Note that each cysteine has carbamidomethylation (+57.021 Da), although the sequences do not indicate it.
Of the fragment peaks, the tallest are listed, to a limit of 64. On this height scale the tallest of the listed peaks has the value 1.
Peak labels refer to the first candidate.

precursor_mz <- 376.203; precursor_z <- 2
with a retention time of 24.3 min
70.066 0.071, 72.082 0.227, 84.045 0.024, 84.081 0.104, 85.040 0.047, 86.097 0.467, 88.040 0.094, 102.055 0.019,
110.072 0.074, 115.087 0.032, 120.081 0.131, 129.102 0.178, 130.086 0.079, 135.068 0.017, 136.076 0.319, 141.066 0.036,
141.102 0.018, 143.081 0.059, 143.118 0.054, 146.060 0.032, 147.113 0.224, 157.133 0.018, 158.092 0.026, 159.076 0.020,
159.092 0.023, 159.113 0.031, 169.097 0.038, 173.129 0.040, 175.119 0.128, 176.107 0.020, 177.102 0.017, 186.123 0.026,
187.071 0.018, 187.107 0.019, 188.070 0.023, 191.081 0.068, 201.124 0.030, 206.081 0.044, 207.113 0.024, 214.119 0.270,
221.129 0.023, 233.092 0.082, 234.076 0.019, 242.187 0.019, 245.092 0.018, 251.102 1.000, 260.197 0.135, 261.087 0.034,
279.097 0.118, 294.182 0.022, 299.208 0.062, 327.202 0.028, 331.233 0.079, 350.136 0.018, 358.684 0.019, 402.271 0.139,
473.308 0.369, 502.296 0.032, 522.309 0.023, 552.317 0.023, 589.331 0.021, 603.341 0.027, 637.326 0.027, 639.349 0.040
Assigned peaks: 251.102 (a2); 86.097 (immonium L/I); 473.308 (y5); 136.076 (immonium Y); 214.119 (int. AAA); 147.113 (y1); 129.102 (y1-H2O); 402.271 (y4); 260.197 (y2); 279.097 (b2); 84.081 (immonium K-NH3); 88.040 (a1); 331.233 (y3); 130.086 (y1-NH3); 143.081 (int. AA); 261.087 (b2-H2O); 115.087 (int. AA-CO); 327.202 (int. AAAL); 242.187 (y2-H2O); 350.136 (b3)
Peptide: DYAAALK (confident)
Modifications: none | Calculated mass: 750.3912 Da | Explained intensity: 68% | Bond coverage: 5 of 6 | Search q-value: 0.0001 | From protein: DUF2911 domain-containing protein (MXAN_6196, Q1CZ46) | Residues: 214-220 | Neutral mass: 750.391 Da

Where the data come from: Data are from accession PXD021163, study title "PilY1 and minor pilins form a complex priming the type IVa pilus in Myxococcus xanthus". Sample: Myxococcus xanthus DK 1622. Digestion was done with trypsin. Measured on Q Exactive.